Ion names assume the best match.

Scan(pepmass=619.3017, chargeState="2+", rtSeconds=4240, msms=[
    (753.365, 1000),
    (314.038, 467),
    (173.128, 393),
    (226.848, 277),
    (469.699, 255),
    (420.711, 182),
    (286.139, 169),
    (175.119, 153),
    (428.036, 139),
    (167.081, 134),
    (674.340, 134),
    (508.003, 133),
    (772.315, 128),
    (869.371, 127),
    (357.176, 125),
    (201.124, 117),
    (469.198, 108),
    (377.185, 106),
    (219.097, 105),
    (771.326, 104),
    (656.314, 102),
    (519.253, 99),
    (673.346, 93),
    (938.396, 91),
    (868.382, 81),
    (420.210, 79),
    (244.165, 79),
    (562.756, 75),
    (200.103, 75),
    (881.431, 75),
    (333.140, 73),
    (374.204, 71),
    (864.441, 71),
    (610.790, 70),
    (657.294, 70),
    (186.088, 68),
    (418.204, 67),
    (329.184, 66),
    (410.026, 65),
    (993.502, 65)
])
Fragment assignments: y1 = 175.119 | b3 = 286.139 | a4 = 329.184 | b4 = 357.176 | y7++ = 377.185 | y4 = 418.204 | y5 = 519.253 | y11++ = 562.756 | precursor-NH3++ = 610.790 | y6 = 656.314 | y7 = 753.365
ID: LGDAQPHTGGER (confidence 0.99)
Calculated mass: 1236.5847 Da | Protein: ATP-dependent RNA helicase DeaD (deaD, Q8XA87) | Neutral mass: 1236.589 Da | Peptide ends: one end was not made by the enzyme | Order taken from the database: G2-D3, G9-E11

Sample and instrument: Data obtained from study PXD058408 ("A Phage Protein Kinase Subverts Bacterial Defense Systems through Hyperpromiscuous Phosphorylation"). Sample source (organism): Escherichia coli. Sample details: material: cells. The protease used was trypsin. Fragmented by HCD.